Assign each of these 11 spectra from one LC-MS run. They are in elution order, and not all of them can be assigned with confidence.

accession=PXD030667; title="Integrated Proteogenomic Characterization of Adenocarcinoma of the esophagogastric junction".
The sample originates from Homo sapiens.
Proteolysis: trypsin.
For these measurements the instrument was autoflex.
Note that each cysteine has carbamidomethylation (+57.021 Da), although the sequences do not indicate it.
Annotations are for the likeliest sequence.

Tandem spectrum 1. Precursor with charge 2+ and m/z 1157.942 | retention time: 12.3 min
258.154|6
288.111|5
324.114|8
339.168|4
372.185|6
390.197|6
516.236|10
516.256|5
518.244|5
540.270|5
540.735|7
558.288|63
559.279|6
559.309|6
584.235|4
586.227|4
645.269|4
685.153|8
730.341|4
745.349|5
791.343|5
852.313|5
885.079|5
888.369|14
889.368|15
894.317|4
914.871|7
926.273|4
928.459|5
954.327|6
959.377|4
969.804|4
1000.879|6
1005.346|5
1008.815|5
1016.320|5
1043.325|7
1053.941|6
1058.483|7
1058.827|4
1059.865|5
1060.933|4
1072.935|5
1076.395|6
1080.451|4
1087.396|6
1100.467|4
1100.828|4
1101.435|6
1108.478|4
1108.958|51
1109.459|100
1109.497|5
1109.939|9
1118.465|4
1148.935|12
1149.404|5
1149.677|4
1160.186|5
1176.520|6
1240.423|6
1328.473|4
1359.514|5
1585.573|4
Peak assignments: y4 at 390.197, y6 +PA at 558.288, y8 +GD at 730.341, y11 +AEQ at 1058.483, b4 at 516.236, b7 +EQD at 888.369, b11 at 1328.473, b13 +EQ at 1585.573, y4-H2O at 372.185, y6-H2O at 540.270, b10-NH3 at 1240.423, b12-H3PO4 at 1359.514, b20-NH3++ at 1076.395, a2 at 258.154, p-H3PO4++ at 1108.958, p-H2O++ at 1148.935, b7 isotope at 889.368, p-H3PO4++ isotope at 1109.459
Proposed sequence: RETEEQDS[+79.9663]DSAEQGDPAGEGK
Posterior probability: 0.65
Other contenders: RETEEQDSDS[+79.9663]AEQGDPAGEGK - 0.20
The site of the modification is ambiguous.

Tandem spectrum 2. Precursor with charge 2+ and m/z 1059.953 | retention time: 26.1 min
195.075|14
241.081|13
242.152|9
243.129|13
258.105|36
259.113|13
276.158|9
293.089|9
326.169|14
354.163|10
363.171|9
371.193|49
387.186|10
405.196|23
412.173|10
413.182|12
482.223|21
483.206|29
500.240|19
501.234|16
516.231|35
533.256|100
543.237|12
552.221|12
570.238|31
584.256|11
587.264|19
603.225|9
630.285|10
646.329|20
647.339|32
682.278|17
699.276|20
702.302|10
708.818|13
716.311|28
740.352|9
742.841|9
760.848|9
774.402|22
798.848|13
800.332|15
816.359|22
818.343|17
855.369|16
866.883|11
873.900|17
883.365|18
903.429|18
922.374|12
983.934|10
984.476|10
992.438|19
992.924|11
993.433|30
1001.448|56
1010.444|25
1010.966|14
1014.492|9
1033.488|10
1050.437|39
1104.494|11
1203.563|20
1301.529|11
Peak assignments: y2 +EK at 276.158, y3 +E at 405.196, y4 +Q at 533.256, y5 +I at 646.329, y6 +Q at 774.402, y7 +E at 903.429, b2 +QE at 258.105, b3 +I at 371.193, b4 +E at 500.240, b5 +S at 587.264, b6 +E at 716.311, y3-H2O at 387.186, y4-NH3 at 516.231, y8-H2O at 1014.492, b2-NH3 at 241.081, b3-NH3 at 354.163, b4-H2O at 482.223, b4-NH3 at 483.206, b5-NH3 at 570.238, b6-NH3 at 699.276, b7-NH3 at 800.332, p-NH3++ at 1050.437, QI internal at 242.152
Proposed sequence: QEIESETTS[+79.9663]EEQIQEEK with an M+2 precursor
Posterior probability: 0.55
Other contenders: QEIESETT[+79.9663]SEEQIQEEK with an M+2 precursor - 0.35; QEIESET[+79.9663]TSEEQIQEEK with an M+2 precursor - 0.05
The site of the modification is ambiguous.

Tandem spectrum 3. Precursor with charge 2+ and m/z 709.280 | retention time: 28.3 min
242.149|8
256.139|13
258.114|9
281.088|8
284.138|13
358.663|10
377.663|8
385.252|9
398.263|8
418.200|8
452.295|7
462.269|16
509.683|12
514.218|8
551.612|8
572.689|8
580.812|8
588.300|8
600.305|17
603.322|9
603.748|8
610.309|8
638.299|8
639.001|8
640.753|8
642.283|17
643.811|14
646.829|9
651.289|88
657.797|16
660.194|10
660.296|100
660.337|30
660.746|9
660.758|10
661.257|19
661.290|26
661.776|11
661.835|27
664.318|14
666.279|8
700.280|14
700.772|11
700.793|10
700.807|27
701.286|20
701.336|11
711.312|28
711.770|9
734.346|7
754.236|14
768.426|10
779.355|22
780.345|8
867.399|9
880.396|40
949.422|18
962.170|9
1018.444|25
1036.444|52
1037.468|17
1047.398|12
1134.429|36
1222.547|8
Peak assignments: y4 at 462.269, y6 +SD at 664.318, y7 +D at 779.355, y8 +T at 880.396, y9 +S[+79.9663] at 1047.398, y10 +S at 1134.429, y11++ +W at 660.758, b2 +PW at 284.138, b6 at 754.236, y9-H3PO4 at 949.422, y10-H3PO4 at 1036.444, y11-H3PO4 at 1222.547, a2 at 256.139, p-H3PO4++ at 660.296, p-H2O++ at 700.280, p-NH3++ at 700.772
Proposed sequence: PWSS[+79.9663]TDSDSSLR
Posterior probability: 0.95
Other contenders: none

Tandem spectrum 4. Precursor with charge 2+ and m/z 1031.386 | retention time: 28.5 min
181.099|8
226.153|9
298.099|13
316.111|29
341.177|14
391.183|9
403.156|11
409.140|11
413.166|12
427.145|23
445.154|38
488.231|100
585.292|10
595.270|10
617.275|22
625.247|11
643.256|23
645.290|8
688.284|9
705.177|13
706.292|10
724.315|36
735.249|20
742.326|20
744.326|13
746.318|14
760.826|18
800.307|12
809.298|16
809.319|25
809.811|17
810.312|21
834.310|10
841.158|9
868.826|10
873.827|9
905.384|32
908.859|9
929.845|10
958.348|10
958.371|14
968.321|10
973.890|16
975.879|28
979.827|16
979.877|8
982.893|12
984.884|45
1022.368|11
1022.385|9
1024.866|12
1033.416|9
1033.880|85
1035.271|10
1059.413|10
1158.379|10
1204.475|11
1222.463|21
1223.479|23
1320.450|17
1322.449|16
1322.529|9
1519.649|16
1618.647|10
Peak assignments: y3 +KDE at 391.183, y4 +P at 488.231, y5 +E at 617.275, y6 +E at 746.318, y10 at 1320.450, y13++ +PTV at 809.319, y14++ +E at 873.827, b3 +EGE at 316.111, b4 +E at 445.154, b6 +PT at 643.256, b7 +V at 742.326, b8 +Y at 905.384, y9-H3PO4 at 1059.413, y10-H3PO4 at 1222.463, y13-H3PO4 at 1519.649, y13-H2O++ at 800.307, y15-NH3++ at 929.845, y16-NH3++ at 958.348, b3-H2O at 298.099, b4-H2O at 427.145, b6-H2O at 625.247, b7-H2O at 724.315, b16-H3PO4++ at 908.859, p-H2O++ at 1022.385, PK internal at 226.153, GEEP internal at 413.166
Proposed sequence: EGEEPTVYS[+79.9663]DEEEPKDE
Posterior probability: 0.99
Other contenders: none

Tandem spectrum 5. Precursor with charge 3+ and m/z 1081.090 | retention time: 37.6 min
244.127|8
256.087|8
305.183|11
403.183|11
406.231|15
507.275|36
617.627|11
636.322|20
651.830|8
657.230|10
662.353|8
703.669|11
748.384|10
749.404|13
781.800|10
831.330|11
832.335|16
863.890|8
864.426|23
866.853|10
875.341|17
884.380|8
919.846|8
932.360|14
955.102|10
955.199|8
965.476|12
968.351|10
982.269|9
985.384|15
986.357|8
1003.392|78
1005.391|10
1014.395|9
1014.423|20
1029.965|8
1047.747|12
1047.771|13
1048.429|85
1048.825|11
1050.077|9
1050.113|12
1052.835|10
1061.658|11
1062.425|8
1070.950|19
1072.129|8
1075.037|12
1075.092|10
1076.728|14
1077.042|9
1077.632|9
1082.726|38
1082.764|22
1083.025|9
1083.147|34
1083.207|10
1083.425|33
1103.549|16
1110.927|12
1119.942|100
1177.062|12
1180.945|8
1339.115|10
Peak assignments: y3 +ASK at 305.183, y4 +T at 406.231, y5 +T at 507.275, y6 +E at 636.322, y7 +L at 749.404, y8 +D at 864.426, y9 +T at 965.476, y17++ at 932.360, y20++ +PDY at 1119.942, b4 at 403.183, b8 at 875.341, b9 +Q at 1003.392, y18-NH3++ at 1005.391, y19-H2O++ at 1062.425, y20-H3PO4++ at 1070.950, y20-H2O++ at 1110.927, b9-H2O at 985.384, b9-NH3 at 986.357, b10-NH3 at 1083.425, p-H3PO4+++ at 1048.429, p-H2O+++ at 1075.092
Proposed sequence: SVESQDNDQPDYDS[+79.9663]VASDEDTDLETTASK
Posterior probability: 0.65
Other contenders: SVESQDNDQPDYDSVAS[+79.9663]DEDTDLETTASK - 0.20
The site of the modification is ambiguous.

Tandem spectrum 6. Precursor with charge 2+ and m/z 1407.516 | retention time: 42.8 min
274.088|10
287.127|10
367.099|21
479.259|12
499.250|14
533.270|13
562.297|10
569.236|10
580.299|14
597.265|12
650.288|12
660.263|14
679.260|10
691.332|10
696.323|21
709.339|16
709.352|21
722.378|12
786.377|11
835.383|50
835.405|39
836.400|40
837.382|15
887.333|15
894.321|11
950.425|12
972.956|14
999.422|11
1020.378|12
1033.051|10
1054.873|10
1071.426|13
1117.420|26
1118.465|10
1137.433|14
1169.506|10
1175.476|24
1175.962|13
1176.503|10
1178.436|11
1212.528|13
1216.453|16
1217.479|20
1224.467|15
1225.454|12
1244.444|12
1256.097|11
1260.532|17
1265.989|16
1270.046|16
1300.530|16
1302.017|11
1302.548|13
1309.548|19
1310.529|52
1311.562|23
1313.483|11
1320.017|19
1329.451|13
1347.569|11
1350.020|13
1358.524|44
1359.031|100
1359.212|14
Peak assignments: y7 at 835.405, y8 +D at 950.425, y9 +S[+79.9663] at 1117.420, y20++ at 1175.962, y21++ +P at 1224.467, b3 +GQT[+79.9663] at 367.099, y21-H3PO4++ at 1175.476, y22-H3PO4++ at 1265.989, b5-H3PO4 at 479.259, b6-H3PO4 at 580.299, b6-H2O at 660.263, b7-H3PO4 at 709.352, p-H3PO4++ at 1358.524, p-H3PO4++ isotope at 1359.031
Proposed sequence: GQT[+79.9663]PLTEGS[+79.9663]EDLDGHS[+79.9663]DPEESFAR
Posterior probability: 0.75
Other contenders: none

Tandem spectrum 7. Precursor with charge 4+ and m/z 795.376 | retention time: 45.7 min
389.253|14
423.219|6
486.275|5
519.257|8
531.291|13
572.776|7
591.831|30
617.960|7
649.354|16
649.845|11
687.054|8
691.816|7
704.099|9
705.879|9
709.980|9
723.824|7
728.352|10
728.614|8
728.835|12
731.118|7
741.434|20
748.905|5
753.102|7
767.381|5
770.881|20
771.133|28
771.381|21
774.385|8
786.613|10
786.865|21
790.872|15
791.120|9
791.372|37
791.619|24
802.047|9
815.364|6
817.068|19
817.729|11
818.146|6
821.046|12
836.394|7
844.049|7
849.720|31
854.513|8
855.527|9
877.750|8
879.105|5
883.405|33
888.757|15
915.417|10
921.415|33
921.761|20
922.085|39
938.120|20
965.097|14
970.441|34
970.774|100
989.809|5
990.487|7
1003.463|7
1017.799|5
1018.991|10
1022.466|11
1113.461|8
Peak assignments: y6 at 741.434, y7 +I at 854.513, y11++ at 591.831, y12++ +N[+0.9840] at 649.354, y13++ +L at 705.879, y25+++ at 849.720, y26+++ +T at 883.405, y27+++ +N at 921.415, y28+++ +F at 970.441, y29+++ +V at 1003.463, y30+++ +G at 1022.466, b5 at 531.291, b12++ at 572.776, b23++ at 1113.461, p-H3PO4++++ at 770.881, p-H2O++++ at 790.872, p-NH3++++ at 791.120, p-H3PO4++++ isotope at 771.133, p-H3PO4++++ 2nd isotope at 771.381, y28+++ isotope at 970.774
Proposed sequence: IGVFNTSGGSHSGQNS[+79.9663]GTLN[+0.9840]GGDVINLRPNK
Posterior probability: 0.65
Other contenders: none

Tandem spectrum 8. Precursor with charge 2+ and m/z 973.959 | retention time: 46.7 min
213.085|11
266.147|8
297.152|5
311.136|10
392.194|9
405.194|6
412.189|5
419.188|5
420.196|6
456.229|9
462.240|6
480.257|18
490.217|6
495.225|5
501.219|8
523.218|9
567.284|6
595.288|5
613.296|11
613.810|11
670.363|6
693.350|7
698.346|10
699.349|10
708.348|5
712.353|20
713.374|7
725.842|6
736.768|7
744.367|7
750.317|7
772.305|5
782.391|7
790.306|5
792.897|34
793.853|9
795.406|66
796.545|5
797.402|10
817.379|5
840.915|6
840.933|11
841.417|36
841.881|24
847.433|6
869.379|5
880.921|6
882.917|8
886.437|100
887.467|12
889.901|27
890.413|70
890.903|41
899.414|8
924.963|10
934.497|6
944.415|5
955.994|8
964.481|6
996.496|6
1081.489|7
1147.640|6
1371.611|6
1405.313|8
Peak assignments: y4 at 480.257, y5 +D at 595.288, y8 +PPP at 886.437, y16++ at 889.901, b3 +PAP at 266.147, b7 at 790.306, y3-NH3 at 392.194, y4-H2O at 462.240, y12-H3PO4++ at 613.810, y16-H3PO4++ at 840.915, y16-H2O++ at 880.921, b7-H2O at 772.305, p-H3PO4++ at 924.963
Proposed sequence: PAPPPYS[+79.9663]AVTPPPDAFSR
Posterior probability: 0.50
Other contenders: PAPPPY[+79.9663]SAVTPPPDAFSR - 0.10; PAPPPYSAVT[+79.9663]PPPDAFSR - 0.05
The site of the modification is ambiguous.

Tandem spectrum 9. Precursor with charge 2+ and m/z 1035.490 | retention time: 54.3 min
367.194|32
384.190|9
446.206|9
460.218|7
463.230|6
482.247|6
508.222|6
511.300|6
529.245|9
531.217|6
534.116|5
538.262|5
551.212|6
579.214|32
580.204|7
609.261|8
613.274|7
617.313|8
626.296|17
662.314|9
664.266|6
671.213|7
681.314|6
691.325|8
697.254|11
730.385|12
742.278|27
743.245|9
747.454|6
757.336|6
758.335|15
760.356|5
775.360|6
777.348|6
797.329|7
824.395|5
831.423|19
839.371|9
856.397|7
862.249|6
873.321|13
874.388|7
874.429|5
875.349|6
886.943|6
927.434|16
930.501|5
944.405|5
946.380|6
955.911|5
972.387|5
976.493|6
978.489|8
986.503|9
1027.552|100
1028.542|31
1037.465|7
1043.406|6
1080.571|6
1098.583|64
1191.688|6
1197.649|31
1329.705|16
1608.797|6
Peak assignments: y7 at 730.385, y8 +T at 831.423, y9 +V at 930.501, y10 +P at 1027.552, y11 +A at 1098.583, y12 +V at 1197.649, b5 at 579.214, b6 +Y at 742.278, b7 +M at 873.321, b8 +V at 972.387, b9 +A at 1043.406, y11-H2O at 1080.571, b4-H3PO4 at 367.194, b7-H3PO4 at 775.360, b8-H3PO4 at 874.429, p-H3PO4++ at 986.503, NYMV internal at 508.222
Proposed sequence: PS[+79.9663]SINYMVAPVTGNDVGIR
Posterior probability: 0.50
Other contenders: PSS[+79.9663]INYMVAPVTGNDVGIR - 0.40; PSSINY[+79.9663]MVAPVTGNDVGIR - 0.05
The site of the modification is ambiguous.

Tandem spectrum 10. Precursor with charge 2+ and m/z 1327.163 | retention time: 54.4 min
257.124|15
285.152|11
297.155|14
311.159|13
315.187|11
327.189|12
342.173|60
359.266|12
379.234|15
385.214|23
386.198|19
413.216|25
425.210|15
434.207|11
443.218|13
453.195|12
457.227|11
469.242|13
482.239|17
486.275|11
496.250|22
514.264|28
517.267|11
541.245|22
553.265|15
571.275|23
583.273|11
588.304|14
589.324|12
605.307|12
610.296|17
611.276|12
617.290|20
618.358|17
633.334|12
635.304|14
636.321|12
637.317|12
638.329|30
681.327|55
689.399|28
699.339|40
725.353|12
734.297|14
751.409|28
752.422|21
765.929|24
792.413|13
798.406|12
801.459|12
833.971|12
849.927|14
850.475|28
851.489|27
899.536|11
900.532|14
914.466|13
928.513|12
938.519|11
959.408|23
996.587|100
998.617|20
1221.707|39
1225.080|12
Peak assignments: y3 +IVK at 359.266, y6 +GMA at 618.358, y7 +A at 689.399, y9 +PL at 899.536, y10 +P at 996.587, y13 +PGA at 1221.707, y18++ at 849.927, b5 at 342.173, b6 +A at 413.216, b7 +T at 514.264, b8 +G at 571.275, b9 +Q at 699.339, y21-H3PO4++ at 928.513, b7-H2O at 496.250, b8-H2O at 553.265, b9-H2O at 681.327, AAAA internal at 285.152, APAG internal at 297.155, APPL internal at 379.234, y9 isotope at 900.532
Proposed sequence: GAAAAATGQPGTAPAGT[+79.9663]PGAPPLAGMAIVK with an M+1 precursor
Posterior probability: 0.70
Other contenders: GAAAAATGQPGT[+79.9663]APAGTPGAPPLAGMAIVK with an M+1 precursor - 0.20
The site of the modification is ambiguous.

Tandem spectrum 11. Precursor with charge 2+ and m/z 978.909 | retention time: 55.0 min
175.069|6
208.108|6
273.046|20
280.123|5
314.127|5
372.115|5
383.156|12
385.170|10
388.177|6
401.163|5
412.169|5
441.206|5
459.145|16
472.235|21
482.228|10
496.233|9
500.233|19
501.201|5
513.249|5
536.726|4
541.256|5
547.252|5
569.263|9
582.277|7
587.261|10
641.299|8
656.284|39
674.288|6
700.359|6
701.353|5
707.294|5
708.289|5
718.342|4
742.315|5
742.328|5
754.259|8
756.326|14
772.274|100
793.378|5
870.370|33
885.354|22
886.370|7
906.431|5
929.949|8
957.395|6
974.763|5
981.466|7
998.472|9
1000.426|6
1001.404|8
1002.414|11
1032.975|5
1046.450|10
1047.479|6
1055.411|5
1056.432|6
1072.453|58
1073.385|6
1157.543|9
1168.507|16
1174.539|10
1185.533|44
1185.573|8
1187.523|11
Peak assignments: y2 +S[+79.9663]S at 273.046, y3 +V at 372.115, y4 +S at 459.145, y7 +PSE at 772.274, y8 +L at 885.354, b5 at 641.299, b6 +D at 756.326, b7 +N at 870.370, b8 +M at 1001.404, b8++ at 501.201, b9 +A at 1072.453, b9++ at 536.726, b10 +L at 1185.533, y2-H3PO4 at 175.069, y7-H3PO4 at 674.288, y7-H2O at 754.259, b9-NH3 at 1055.411, b10-NH3 at 1168.507, PSES internal at 401.163, PSESV internal at 500.233
Proposed sequence: HNLFEDNMALPSESVS[+79.9663]S
Posterior probability: 0.90
Other contenders: none